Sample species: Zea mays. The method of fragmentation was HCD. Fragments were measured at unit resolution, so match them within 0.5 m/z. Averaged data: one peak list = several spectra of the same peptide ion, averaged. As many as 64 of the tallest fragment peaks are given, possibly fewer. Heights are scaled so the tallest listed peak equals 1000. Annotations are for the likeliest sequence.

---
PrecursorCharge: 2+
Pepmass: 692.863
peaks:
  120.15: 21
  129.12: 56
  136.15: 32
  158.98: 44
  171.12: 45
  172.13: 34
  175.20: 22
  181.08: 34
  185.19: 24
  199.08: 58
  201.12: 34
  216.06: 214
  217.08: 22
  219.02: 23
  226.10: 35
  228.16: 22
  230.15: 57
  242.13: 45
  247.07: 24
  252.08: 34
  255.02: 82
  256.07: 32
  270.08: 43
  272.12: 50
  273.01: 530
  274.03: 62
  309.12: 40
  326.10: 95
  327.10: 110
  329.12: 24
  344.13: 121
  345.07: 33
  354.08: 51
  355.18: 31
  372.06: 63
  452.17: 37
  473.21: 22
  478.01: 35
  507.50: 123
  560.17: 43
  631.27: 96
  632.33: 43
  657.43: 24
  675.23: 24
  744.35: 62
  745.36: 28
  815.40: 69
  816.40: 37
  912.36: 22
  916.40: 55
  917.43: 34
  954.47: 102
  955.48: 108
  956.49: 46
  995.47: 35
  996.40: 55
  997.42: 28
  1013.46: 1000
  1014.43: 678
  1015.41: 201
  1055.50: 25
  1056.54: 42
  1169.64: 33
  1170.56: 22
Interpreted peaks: 175.20 is y1 | 272.12 is y2 | 473.21 is y4 | 560.17 is y5 | 631.27 is y6 | 744.35 is y7 | 815.40 is y8 | 916.40 is y9 | 1013.46 is y10 | 507.50 is y10^2 | 1169.64 is y12 | 216.06 is b2 | 273.01 is b3 | 372.06 is b4 | 912.36 is b10 | 995.47 is y10-H2O | 996.40 is y10-NH3 | 199.08 is b2-NH3 | 255.02 is b3-H2O | 354.08 is b4-H2O | 452.17 is b5-NH3 | 344.13 is a4 | 632.33 is y6 M+1 | 745.36 is y7 M+1 | 816.40 is y8 M+1 | 917.43 is y9 M+1 | 997.42 is y10-NH3 M+1 | 1014.43 is y10 M+1 | 1170.56 is y12 M+1
Possible sequences:
1) TNGVPTALASNSPR (0.99)
Elemental formula: C57H97N19O21 | Monoisotopic mass: 1383.7106 Da | Explained intensity: 69% | Bonds covered: 11 of 13